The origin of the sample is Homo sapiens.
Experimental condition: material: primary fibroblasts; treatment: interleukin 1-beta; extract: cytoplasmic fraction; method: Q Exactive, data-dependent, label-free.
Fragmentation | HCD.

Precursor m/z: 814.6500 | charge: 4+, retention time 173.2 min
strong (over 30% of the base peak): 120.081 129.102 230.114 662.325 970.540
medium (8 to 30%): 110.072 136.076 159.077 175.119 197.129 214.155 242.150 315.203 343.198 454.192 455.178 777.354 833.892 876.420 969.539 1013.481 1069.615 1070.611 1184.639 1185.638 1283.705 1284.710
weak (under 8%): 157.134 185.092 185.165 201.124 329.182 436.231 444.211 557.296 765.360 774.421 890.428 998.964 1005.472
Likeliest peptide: [+43.0058]-LDNLKGTFSQLSELHC[+57.0215]DKLHVDPENFR
Reliability: 0.90
PTMs: carbamylation on the N-terminus and carbamidomethylation on C16 | Formula: C141H219N41O46S | Bond coverage: 9 of 26 | Species: Homo sapiens | Precursor neutral mass: 3254.571 Da | Order not fixed by the main ion series: L1-E13, C16-L19, P23-E24, N25-F26
Fragment assignments: immonium H = 110.072 | immonium F = 120.081 | a1 = 129.102 | int(GT) = 159.077 | y1 = 175.119 | int(LS) = 201.124 | int(QL-CO) = 214.155 | int(QL) = 242.150 | int(SQL) = 329.182 | y3 = 436.231 | y5 = 662.325 | y12²⁺ = 765.360 | y6 = 777.354 | y13²⁺ = 833.892 | y7 = 876.420 | y14²⁺ = 890.428 | y8 = 1013.481